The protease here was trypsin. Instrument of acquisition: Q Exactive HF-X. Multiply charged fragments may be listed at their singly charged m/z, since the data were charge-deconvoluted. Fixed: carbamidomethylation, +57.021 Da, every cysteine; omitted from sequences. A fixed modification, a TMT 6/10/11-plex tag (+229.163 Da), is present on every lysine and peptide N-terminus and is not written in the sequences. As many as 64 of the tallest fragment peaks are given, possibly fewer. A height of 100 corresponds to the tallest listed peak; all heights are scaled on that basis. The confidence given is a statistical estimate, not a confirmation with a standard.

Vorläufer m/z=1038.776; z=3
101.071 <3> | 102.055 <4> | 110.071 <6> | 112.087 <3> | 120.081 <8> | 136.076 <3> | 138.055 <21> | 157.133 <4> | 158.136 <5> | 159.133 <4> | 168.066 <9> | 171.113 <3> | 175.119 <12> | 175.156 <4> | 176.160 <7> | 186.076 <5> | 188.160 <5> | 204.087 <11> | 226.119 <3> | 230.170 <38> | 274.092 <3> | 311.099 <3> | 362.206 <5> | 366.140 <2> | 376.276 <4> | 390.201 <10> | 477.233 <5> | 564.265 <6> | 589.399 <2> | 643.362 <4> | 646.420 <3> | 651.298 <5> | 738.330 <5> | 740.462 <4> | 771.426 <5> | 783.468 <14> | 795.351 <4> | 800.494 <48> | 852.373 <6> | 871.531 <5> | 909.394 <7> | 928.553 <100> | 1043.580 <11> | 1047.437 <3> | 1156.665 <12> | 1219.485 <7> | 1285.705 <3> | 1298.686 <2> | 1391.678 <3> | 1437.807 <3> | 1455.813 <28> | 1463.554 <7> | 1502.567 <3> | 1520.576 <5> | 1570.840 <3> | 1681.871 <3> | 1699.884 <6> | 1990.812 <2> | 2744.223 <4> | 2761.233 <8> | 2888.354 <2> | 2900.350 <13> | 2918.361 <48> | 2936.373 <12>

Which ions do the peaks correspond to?
  175.119 y1
  589.399 y3
  646.420 y4
  800.494 y6
  871.531 y7
  928.553 y8
  1043.580 y9
  1156.665 y10
  1285.705 y11
  643.362 y11^2+
  1455.813 y13
  1570.840 y14
  1699.884 y15
  390.201 b1
  477.233 b2
  564.265 b3
  651.298 b4
  738.330 b5
  795.351 b6
  852.373 b7
  909.394 b8
  783.468 y6-NH3
  1437.807 y13-H2O
  1681.871 y15-H2O
  362.206 a1
  171.113 internal GL
  226.119 internal GAP
  102.055 imm(E)
  112.087 imm(R-NH3)
  230.170 tag ion

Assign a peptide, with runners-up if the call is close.
CSSSSGGGS[Phospho]S[Phospho]GDEDGLELDGAPGGGKR (confident)